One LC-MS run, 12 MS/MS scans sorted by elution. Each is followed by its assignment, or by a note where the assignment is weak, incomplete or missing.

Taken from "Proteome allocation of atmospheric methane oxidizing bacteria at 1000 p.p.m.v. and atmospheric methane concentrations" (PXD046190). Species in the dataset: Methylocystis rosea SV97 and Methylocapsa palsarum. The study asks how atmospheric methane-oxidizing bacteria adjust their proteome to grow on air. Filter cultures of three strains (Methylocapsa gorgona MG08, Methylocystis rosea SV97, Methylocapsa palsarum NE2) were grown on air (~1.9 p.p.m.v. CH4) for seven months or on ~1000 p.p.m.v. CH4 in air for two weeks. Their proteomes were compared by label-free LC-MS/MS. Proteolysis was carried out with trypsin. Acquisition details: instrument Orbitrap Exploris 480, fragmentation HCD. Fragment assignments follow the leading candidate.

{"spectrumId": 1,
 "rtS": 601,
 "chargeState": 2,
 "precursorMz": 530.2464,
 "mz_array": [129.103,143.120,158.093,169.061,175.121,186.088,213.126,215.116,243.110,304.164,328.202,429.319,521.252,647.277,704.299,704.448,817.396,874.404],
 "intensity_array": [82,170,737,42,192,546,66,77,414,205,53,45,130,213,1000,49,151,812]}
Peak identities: no ion series assigned
Peptide: unknown

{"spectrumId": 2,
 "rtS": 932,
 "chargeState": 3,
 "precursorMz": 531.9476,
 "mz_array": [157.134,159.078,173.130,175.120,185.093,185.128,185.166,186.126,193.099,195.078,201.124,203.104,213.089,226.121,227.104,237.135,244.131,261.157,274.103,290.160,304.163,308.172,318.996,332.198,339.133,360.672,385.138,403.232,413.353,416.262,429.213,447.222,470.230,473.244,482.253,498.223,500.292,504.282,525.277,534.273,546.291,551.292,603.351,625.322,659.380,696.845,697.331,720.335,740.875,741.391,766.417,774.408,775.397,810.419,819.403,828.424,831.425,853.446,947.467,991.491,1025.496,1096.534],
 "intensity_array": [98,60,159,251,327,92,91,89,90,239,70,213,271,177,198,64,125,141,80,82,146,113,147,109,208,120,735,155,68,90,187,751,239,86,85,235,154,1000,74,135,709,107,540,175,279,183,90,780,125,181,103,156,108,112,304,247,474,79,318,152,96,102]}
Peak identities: y4 504.282, y5 603.351, y1 175.120, b8 828.424, K[Carbamidomethyl]AGD internal 429.213, y12-17^2+ 696.845, b7 741.391, y3 403.232, b9 991.491, y2 304.163, y4-17^2+ 244.131, y13^2+ 740.875, b8-18 810.419, y6 766.417, y10 1096.534, a2 157.134, y9 1025.496, b2 185.128, y7 853.446
Peptide: IAQK[Carbamidomethyl]AGDSYVTVER
How sure: moderate

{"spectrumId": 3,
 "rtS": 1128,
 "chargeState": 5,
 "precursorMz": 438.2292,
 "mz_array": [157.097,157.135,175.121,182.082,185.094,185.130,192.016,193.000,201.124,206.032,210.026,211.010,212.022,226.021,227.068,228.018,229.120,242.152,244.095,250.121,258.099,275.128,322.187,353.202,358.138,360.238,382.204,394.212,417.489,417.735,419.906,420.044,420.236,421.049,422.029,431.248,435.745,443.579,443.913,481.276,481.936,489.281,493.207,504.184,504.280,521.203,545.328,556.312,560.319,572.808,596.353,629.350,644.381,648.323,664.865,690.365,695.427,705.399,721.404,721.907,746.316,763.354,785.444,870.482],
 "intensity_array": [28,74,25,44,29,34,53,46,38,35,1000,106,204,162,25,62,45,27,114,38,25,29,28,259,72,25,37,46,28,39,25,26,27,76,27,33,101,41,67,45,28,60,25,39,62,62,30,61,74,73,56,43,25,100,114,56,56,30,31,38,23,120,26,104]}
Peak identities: y11^2+ 664.865, b2 244.095, y7 870.482, y7^2+ 435.745, y4 560.319, y9^2+ 572.808, b3 358.138, b4 521.203, y8^2+ 504.280, y15^3+ 556.312, y3 489.281, y12^3+ 481.276, y10^2+ 629.350, y11^3+ 443.579, b4-17 504.184, y12^2+ isotope 721.907, y9^3+ 382.204, y12^2+ 721.404, AIH internal 322.187, y10^3+ isotope 420.236, GAI internal 242.152, y14^2+ 785.444, a4 493.207, y2 360.238, y1 175.121, y10^3+ 419.906, b2-17 227.068, b7 746.316
Peptide: DQNYPGAIAIHHPNVAEK[Carbamidomethyl]R
How sure: strong
Other candidates: DQNYPGAIAIHHPNVAE[Carbamidomethyl]KR - very weak
Too few site-determining ions to place the modification firmly.
Matched intensity: 31%

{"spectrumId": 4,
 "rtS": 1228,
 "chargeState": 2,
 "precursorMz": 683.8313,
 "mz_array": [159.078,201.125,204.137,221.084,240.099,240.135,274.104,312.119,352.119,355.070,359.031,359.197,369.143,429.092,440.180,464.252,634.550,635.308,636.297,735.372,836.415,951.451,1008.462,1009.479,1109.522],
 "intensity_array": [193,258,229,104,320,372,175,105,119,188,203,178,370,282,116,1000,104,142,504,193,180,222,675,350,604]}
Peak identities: no ion series assigned
Peptide: no confident match

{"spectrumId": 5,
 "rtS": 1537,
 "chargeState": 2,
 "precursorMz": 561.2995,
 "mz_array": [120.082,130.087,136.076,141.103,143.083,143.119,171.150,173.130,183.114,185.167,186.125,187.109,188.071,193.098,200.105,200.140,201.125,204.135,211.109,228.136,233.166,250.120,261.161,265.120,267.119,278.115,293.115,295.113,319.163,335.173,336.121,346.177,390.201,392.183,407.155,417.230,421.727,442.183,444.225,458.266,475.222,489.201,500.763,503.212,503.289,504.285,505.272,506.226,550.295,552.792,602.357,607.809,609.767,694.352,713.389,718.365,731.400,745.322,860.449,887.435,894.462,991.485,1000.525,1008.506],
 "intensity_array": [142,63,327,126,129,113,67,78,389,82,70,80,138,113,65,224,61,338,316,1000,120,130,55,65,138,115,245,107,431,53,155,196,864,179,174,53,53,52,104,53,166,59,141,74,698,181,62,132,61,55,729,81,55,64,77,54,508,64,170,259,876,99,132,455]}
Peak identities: b2 228.136, y7 894.462, y3 390.201, y5 602.357, y4 503.289, y6 731.400, y8 1008.506, y2 319.163, y1 204.135, Imm-Y 136.076, b2-17 211.109, YE internal 293.115, a2 200.140, YEV internal 392.183, NYEV internal 506.226, NY-28 internal 250.120, NY internal 278.115, y8-17 991.485, y1-17 187.109, y6-18 713.389, b4-17 503.212, y1-18 186.125, YE-28 internal 265.120, YEVI internal 505.272, precursor-17^2+ 552.792
Peptide: INYEVIADK[Carbamidomethyl]
How sure: moderate

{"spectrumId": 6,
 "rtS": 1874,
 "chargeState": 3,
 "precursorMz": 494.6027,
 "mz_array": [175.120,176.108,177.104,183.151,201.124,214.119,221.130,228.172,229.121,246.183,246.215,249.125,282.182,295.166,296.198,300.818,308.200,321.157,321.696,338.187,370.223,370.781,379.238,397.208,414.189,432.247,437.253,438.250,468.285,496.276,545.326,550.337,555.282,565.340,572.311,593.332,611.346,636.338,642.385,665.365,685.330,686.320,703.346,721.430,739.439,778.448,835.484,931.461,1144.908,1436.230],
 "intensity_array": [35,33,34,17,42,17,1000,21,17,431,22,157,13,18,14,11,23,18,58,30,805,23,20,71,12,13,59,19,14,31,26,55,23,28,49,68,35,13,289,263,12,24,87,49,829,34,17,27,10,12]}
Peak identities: y5 665.365, b6 703.346, y3 437.253, y4 550.337, b5 572.311, y1 175.120, y6 778.448, y2 338.187, b8 931.461, b6-17 686.320, b5-17 555.282, y2-17 321.157, b6-18 685.330
Peptide: KEISNMIDIVYR isolated at M+1
How sure: strong
Matched intensity: 14%

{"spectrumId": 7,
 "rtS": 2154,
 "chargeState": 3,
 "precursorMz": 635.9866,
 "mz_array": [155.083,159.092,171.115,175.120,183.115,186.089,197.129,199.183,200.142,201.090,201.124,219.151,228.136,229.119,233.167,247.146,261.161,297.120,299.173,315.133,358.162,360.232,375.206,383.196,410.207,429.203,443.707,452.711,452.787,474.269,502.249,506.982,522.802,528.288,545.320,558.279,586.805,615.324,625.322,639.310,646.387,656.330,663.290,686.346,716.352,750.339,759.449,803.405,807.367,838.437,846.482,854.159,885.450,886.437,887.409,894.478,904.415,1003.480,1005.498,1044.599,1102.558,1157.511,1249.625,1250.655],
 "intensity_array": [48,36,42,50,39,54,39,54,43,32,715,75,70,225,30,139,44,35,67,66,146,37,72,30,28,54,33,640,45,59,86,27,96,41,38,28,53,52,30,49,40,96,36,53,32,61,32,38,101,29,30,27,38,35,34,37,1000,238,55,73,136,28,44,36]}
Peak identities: y8 904.415, a2 201.124, y8^2+ 452.711, y9 1003.480, b2 229.119, b3 358.162, FV internal 247.146, y10 1102.558, y7 807.367, b6 656.330, y9^2+ 502.249, FV-28 internal 219.151, NLF internal 375.206, NL internal 228.136, ANL internal 299.173, EAN internal 315.133, y6 750.339, AN internal 186.089, b4 429.203, y1 175.120, b6-17 639.310, PG internal 155.083, LF internal 261.161, y11 1249.625, NL-28 internal 200.142, VP internal 197.129, b7 803.405, b8-17 885.450, LFV internal 360.232, y16-18^2+ 886.437, EAN-18 internal 297.120, y8-18^2+ 443.707, EA internal 201.090, LF-28 internal 233.167, y11^2+ 625.322
Peptide: DLEANLFVVPGSGYHMR isolated at M+1
How sure: very strong
Matched intensity: 79%

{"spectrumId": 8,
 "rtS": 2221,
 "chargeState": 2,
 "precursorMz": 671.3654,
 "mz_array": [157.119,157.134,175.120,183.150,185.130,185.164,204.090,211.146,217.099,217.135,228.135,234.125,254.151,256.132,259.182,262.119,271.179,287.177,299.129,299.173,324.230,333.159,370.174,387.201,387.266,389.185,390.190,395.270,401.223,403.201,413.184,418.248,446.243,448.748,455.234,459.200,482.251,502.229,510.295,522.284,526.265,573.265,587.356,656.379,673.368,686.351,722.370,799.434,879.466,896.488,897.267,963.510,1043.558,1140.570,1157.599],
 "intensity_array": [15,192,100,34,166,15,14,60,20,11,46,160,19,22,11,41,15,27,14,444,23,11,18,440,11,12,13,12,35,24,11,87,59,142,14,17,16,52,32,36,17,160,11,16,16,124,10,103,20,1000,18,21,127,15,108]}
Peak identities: y8 896.488, b3 299.173, y3 387.201, a2 157.134, b2 185.130, y5 573.265, NF-28 internal 234.125, y8^2+ 448.748, y9 1043.558, y6 686.351, y10 1157.599, y7 799.434, y1 175.120, a4 418.248, PL internal 211.146, b4 446.243, y4 502.229, LN internal 228.135, NF internal 262.119, y9^2+ 522.284, PL-28 internal 183.150, PLIAD internal 510.295, PLI internal 324.230, y8-17 879.466, y3-17 370.174, b5-17 526.265, b6 656.379, a3 271.179, y10-17 1140.570, PLIA internal 395.270
Peptide: ALNFPLIADPDR
How sure: very strong
Matched intensity: 90%

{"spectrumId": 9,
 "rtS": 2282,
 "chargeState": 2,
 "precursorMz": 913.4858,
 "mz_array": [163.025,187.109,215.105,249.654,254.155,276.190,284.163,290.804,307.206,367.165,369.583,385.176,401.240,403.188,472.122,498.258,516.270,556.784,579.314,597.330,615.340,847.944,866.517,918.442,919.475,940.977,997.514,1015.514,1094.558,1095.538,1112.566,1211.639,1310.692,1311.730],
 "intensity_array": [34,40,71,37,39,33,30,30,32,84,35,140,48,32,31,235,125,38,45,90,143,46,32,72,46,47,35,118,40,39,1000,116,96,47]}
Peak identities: y10 1112.566, b5-18 498.258, b6 615.340, b4-18 385.176, b5 516.270, y9 1015.514, y11 1211.639, y12 1310.692, b6-18 597.330, b2 215.105, VSTI internal 401.240, a2 187.109, y10-17 1095.538, y10^2+ 556.784, b4 403.188
Peptide: DVSTIVVPPPQMVANMK
How sure: strong
Matched intensity: 75%

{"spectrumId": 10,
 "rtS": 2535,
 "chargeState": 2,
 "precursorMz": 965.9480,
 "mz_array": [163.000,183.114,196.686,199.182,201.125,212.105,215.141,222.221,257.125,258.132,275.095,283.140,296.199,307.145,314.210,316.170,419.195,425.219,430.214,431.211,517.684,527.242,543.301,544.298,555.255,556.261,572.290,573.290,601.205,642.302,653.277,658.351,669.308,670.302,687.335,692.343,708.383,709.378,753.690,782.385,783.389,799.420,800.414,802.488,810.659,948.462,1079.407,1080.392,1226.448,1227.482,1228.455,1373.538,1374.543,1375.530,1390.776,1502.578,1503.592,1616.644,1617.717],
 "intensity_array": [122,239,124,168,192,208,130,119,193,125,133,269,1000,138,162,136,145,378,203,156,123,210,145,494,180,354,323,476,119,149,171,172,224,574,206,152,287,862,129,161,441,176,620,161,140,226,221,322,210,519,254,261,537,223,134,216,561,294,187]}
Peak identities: b3-18 296.199, y11 isotope 1503.592, y10 isotope 1374.543, y10 1373.538, b2-18 183.114, y8 1079.407, y11 1502.578, b2 201.125, b3 314.210, y2 307.145
Peptide: VTLIEFFDYNC[Carbamidomethyl]GYC[Carbamidomethyl]K isolated at M+2
How sure: strong
Matched intensity: 23%

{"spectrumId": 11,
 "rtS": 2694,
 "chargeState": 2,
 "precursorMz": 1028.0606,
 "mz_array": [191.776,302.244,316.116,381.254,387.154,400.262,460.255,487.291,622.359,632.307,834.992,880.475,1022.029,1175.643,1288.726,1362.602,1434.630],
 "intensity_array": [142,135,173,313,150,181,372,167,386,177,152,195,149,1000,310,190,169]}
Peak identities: no ion series assigned
Peptide: unidentified

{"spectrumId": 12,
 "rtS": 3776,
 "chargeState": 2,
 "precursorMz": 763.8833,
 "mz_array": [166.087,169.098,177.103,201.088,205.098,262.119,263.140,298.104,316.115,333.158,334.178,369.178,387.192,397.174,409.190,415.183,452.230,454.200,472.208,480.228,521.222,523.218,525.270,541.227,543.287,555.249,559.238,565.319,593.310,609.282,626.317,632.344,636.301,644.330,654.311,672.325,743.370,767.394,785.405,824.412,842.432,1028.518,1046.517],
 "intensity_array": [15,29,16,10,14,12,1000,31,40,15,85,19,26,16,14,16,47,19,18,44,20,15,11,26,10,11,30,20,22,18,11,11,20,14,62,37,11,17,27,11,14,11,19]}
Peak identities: y2 263.140, y3 334.178, b7-18 654.311, b3 316.115, b7 672.325, b3-18 298.104, b6 559.238, AP internal 169.098, b8 785.405, b6-18 541.227, a4 387.192, b5-18 454.200, b11 1046.517, b5 472.208, b8-18 767.394, b4 415.183, b4-18 397.174, GF-28 internal 177.103, y1 166.087, GFGF internal 409.190, b9 842.432, GF internal 205.098, a7 644.330, GFG internal 262.119, b9-18 824.412, b11-18 1028.518, b2 201.088
Peptide: EADVGSIIGFGFAPF
How sure: weak
Other candidates: EADVGSILGFGFAPF - weak
The sequence fits with Ile and with Leu.